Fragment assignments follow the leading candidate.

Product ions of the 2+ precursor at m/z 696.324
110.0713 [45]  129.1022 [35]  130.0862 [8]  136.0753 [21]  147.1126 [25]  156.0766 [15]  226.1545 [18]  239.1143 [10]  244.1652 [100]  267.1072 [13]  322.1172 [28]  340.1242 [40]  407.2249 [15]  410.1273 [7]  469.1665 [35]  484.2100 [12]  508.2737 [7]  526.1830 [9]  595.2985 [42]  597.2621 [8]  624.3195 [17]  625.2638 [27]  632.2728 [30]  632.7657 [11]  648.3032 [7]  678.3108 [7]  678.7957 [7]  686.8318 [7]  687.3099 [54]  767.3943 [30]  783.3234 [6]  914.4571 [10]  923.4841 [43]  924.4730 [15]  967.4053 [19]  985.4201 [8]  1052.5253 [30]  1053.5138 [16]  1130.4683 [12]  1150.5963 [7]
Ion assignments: 110.0713 is immonium H, 129.1022 is y1-H2O, 130.0862 is y1-NH3, 136.0753 is immonium Y, 147.1126 is y1, 226.1545 is y2-H2O, 239.1143 is int. HE-CO, 244.1652 is y2, 267.1072 is int. HE, 322.1172 is b3-H2O, 340.1242 is b3, 407.2249 is y3, 469.1665 is b4, 484.2100 is b10-H2O²⁺, 508.2737 is y4, 526.1830 is b5, 595.2985 is y11²⁺, 597.2621 is a6, 625.2638 is b6, 687.3099 is precursor-H2O²⁺, 767.3943 is y7, 783.3234 is b8, 923.4841 is y9, 967.4053 is b10-H2O, 985.4201 is b10, 1052.5253 is y10, 1130.4683 is b11-H2O
What it could be:
1. SDHEGVASTTYPK (near certain)
Modified residues: none
Molecular formula: C59H90N16O23
Share of listed intensity explained: 82%
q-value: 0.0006
Source protein: ERC protein 2 (ERC2, O15083)
Organism: Homo sapiens
Precursor neutral mass: 1390.633 Da

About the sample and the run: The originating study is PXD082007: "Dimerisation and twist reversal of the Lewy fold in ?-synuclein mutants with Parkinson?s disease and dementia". The sample originates from Homo sapiens. Sample conditions: material: brain; extract: sarkosyl-insoluble fraction; method: label-free LC-MS/MS, Q Exactive Plus. Enzyme: trypsin. Precursor fragmentation: HCD.